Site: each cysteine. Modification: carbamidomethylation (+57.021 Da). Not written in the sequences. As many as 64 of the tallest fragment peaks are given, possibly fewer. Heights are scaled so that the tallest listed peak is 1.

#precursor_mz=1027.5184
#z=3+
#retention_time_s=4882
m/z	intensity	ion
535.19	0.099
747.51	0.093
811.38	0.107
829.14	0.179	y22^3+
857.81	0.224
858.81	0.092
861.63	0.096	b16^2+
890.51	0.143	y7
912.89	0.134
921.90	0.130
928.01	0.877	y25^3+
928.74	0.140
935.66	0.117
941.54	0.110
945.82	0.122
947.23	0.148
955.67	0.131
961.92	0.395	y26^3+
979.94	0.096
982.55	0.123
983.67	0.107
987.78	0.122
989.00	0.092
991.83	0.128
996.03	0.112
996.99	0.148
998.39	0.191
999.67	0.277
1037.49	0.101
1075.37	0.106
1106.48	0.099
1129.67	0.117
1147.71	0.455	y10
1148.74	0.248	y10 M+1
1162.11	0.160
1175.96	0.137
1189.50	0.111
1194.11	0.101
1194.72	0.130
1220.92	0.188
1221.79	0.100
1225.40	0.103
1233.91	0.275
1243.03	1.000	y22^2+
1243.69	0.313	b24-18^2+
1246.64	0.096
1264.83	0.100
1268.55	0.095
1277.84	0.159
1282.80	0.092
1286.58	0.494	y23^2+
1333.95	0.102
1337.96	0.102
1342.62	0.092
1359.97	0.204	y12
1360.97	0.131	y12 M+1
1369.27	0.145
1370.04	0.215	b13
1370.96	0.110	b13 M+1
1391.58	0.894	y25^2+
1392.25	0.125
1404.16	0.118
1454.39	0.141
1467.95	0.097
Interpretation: VVTPLSPPTNLHLEANPDTGVLTVSWER + a potassium ion in place of a proton (+37.956 Da) (site open)
Confidence: tentative, 40%
Alternatives: something else (tentative, 60%)
Measured neutral mass: 3079.533 Da

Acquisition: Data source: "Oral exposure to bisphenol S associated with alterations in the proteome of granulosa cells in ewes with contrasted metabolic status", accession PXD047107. This sample is of Ovis aries origin. The sample: strain: Ile-de-France; material: granulosa cells from preovulatory follicles; fraction: gel band 1. The proteins were cleaved with trypsin. Instrument for these spectra: LTQ Orbitrap Velos. Fragment tolerance: 0.5 m/z.